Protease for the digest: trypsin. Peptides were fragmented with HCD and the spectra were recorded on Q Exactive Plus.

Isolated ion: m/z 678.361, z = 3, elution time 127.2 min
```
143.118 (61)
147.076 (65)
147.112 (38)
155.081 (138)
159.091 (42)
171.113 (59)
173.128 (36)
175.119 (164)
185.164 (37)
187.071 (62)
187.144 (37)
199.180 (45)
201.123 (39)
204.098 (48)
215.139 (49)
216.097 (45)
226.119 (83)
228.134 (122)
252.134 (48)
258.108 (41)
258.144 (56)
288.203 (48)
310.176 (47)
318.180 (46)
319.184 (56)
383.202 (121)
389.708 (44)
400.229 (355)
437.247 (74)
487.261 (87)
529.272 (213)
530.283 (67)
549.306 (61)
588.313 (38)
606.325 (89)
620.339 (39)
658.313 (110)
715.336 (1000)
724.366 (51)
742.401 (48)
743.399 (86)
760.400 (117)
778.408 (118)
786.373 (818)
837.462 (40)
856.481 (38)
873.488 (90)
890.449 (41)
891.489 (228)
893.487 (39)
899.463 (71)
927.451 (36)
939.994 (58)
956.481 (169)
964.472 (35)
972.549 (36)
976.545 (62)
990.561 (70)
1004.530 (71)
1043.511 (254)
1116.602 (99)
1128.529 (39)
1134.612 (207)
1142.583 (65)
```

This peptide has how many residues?
Residue count: 21.

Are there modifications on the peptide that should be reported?
The answer is no.

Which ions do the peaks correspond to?
y1 +R 175.119
y3 +PQ 400.229
y4 +E 529.272
y5 +E 658.313
y6 +G 715.336
y7 +A 786.373
y8 +I 899.463
y9 +G 956.481
y10 +S 1043.511
y11 +V 1142.583
y19²⁺ 939.994
b2 +GP 155.081
b3 +P 252.134
b7 606.325
b9 +AT 778.408
b10 +L 891.489
b11 +V 990.561
b13 +SG 1134.612
y3-NH3 383.202
b7-H2O 588.313
b9-H2O 760.400
b10-H2O 873.488
b11-H2O 972.549
b13-H2O 1116.602
GI-CO internal 143.118
GI internal 171.113
GE internal 187.071
TL-CO internal 187.144
TL internal 215.139
PQ internal 226.119
AGE internal 258.108
SGI internal 258.144
PPPSGI internal 549.306

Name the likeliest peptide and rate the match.
- GPPPSGIATLVSGIAGEEPQR	almost certain, 99%

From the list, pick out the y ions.
y1, y3, y4, y5, y6, y7, y8, y9, y10, y11 and y19.

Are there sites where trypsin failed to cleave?
None were missed.